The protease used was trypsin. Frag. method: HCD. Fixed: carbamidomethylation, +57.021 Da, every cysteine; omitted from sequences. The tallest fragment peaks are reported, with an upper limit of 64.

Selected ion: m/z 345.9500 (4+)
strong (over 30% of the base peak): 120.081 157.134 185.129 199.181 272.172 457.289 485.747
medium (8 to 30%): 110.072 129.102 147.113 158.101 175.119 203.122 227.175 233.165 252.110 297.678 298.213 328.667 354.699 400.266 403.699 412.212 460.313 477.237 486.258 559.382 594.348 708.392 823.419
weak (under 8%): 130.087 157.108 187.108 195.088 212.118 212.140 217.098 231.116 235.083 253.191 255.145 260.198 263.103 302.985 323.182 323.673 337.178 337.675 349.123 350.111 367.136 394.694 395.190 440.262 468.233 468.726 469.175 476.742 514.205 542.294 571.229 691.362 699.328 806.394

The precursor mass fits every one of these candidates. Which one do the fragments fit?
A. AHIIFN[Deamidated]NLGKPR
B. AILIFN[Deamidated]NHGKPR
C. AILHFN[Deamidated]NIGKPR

AILIFN[Deamidated]NHGKPR (B). The number of matched b and y ions is 4 for A, 14 for B and 7 for C.

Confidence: 0.99
Interpreted peaks:
- 110.072: imm. H
- 120.081: imm. F
- 157.108: y(1)-H2O
- 157.134: a(2)
- 175.119: y(1)
- 185.129: b(2)
- 195.088: int(HG)
- 199.181: int(IL-CO)
- 227.175: int(IL)
- 252.110: int(NH)
- 255.145: y(2)-NH3
- 263.103: int(FN[Deamidated])
- 272.172: y(2)
- 297.678: y(5)++
- 298.213: b(3)
- 323.182: int(HGK)
- 354.699: y(6)++
- 367.136: int(N[Deamidated]NH)
- 400.266: y(3)
- 403.699: y(7)-NH3++
- 412.212: y(7)++
- 440.262: y(4)-NH3
- 457.289: y(4)
- 477.237: y(8)-NH3++
- 485.747: y(8)++
- 514.205: int(FN[Deamidated]NH)
- 542.294: y(9)++
- 594.348: y(5)
- 691.362: y(6)-NH3
- 708.392: y(6)
- 806.394: y(7)-NH3
- 823.419: y(7)